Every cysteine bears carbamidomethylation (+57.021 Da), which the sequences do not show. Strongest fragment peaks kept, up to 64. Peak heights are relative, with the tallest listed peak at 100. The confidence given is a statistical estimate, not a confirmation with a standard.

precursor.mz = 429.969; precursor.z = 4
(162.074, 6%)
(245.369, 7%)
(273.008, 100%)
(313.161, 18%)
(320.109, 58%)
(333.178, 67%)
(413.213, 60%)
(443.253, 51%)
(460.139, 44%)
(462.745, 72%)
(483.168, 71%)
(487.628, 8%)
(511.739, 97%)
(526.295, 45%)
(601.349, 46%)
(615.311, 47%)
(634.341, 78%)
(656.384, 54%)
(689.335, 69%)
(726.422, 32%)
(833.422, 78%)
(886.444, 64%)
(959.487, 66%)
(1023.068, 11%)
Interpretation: KAMLANMACSLIEHK, probability 90%
Modifications: only the fixed ones | Monoisotopic mass: 1715.8521 Da | Cleavages seen: 4 of 14 | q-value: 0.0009 | Protein match: Large ribosomal subunit protein bL17 (rplQ, A5FN14) | Taxon: Flavobacterium johnsoniae | Stretches of unproven order: K1-A8, S10-L11, E13-K15
Peak identities: 886.444 -> y7; 413.213 -> y3; 526.295 -> y4; 726.422 -> y6

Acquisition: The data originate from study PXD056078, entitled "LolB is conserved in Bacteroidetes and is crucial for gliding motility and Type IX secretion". Sample: Flavobacterium johnsoniae. Protease: trypsin. Instrument | timsTOF Pro.